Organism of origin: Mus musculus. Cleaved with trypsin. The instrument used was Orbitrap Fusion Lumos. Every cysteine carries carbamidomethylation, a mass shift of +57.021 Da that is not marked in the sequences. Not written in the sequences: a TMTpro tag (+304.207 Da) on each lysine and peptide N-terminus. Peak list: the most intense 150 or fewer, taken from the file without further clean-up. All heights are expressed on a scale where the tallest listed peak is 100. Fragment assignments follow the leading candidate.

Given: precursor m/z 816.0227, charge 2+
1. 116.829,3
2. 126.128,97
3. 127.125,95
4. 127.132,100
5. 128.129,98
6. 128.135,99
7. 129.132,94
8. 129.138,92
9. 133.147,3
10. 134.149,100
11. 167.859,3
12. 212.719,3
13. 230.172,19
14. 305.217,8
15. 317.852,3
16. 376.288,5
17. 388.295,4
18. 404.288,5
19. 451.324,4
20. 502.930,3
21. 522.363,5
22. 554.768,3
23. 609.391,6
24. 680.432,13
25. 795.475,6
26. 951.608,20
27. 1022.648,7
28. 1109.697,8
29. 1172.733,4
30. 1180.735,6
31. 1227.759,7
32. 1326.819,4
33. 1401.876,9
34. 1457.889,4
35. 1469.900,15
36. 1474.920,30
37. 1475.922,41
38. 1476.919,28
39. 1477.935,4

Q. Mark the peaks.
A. 451.324: y1 +K, 522.363: y2 +A, 609.391: y3 +S, 680.432: y4 +A, 795.475: y5 +D, 1227.759: y6 +K, 404.288: b1 +V, 951.608: b3 +KD, 1022.648: b4 +A, 1109.697: b5 +S, 1180.735: b6 +A, 376.288: a1, 305.217: whole tag, 126.128: tag reporter, 127.125: tag reporter, 127.132: tag reporter, 128.129: tag reporter, 128.135: tag reporter, 129.132: tag reporter, 129.138: tag reporter, 133.147: tag reporter, 134.149: tag reporter

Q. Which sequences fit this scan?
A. VKDASAK - 99%

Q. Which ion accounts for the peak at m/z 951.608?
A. The peak at m/z 951.608 belongs to b3, i.e. the first 3 residues (VKD), charge 1+.

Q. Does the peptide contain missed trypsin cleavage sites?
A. After K2; 1 in total.

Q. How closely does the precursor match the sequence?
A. The deviation from the calculated m/z of 816.0190 is +4.5 ppm.

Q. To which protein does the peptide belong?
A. Sorting nexin-6 (Snx6, Q6P8X1), residues 224 to 230.